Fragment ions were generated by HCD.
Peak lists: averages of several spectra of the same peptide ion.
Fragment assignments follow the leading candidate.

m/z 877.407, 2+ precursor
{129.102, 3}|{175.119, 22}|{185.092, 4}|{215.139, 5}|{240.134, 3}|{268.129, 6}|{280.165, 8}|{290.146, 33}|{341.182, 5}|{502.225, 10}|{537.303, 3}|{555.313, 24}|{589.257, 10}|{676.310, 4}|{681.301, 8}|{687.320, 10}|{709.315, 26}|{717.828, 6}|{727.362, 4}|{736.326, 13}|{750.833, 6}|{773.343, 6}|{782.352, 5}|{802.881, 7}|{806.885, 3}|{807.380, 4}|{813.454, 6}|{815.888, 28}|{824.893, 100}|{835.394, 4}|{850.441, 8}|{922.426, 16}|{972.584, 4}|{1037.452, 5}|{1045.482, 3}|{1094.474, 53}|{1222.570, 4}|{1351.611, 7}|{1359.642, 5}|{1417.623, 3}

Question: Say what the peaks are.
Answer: 175.119 (y1 +R) | 290.146 (y2 +D) | 502.225 (y4 +PD) | 589.257 (y5 +S) | 736.326 (y6 +F) | 835.394 (y7 +V) | 922.426 (y8 +S) | 1037.452 (y9 +D) | 1094.474 (y10 +G) | 1222.570 (y11 +K) | 1351.611 (y12 +E) | 676.310 (y12++) | 215.139 (b2 +LT)

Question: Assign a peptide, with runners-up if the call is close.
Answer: LTM[Carbamidomethyl]EKGDSVFSPDDR - 90%; else [Carbamidomethyl]-LTMEKGDSVFSPDDR - 5%

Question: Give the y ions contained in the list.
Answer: y1, y2, y4, y5, y6, y7, y8, y9, y10, y11 and y12.

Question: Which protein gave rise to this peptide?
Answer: Argininosuccinate synthase (argG, P0A6E4), residues 387 to 401.